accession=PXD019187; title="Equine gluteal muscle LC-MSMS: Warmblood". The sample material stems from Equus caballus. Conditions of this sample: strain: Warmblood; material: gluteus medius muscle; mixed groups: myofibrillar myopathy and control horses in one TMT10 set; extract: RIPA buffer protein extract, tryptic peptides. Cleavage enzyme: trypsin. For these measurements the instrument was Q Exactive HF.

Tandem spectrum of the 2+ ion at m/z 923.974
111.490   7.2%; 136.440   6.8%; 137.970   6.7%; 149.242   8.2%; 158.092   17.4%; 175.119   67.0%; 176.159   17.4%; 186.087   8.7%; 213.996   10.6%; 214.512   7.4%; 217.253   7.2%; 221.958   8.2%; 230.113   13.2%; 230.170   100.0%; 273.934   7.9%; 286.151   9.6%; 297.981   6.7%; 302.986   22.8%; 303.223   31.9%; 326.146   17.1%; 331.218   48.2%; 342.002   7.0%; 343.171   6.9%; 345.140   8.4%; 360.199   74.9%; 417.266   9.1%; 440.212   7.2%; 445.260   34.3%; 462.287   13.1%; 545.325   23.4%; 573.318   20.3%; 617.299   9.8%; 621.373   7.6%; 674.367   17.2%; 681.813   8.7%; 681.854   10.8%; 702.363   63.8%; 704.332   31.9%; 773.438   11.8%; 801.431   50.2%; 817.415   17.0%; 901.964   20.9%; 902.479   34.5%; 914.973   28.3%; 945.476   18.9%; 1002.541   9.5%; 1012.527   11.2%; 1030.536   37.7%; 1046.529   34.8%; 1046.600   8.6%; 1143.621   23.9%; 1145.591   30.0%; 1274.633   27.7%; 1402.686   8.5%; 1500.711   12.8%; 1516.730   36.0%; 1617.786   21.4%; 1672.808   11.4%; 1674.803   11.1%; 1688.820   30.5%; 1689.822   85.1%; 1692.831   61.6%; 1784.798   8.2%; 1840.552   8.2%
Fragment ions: y1 175.119, y3 360.199, y5 617.299, y6 704.332, y7 817.415, y8 945.476, y9 1046.529, y10 1145.591, y11 1274.633, y12 1402.686, y13 1516.730, b1 331.218, b2 445.260, b3 573.318, b4 702.363, b5 801.431, b6 902.479, b7 1030.536, b8 1143.621, y1-NH3 158.092, y2-NH3 286.151, y3-NH3 343.171, b7-H2O 1012.527, a1 303.223, a2 417.266, a3 545.325, a4 674.367, a5 773.438, a7 1002.541, precursor-H2O++ 914.973, internal-GQ 186.087, internal-TQ 230.113, internal-SQE 345.140, cleaved tag 230.170
Proposed sequence: (tmt)-TNQEVTQISQEGQR [secure, 99%]
Calculated monoisotopic mass: 1845.9384 Da
Matched intensity: 68%
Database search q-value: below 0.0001
Protein: Trifunctional enzyme subunit alpha, mitochondrial (HADHA, F6TVY8)
Taxon: Equus caballus
Observed mass: 1845.933 Da
Residues the ladder does not order: Q10-E11, G12-Q13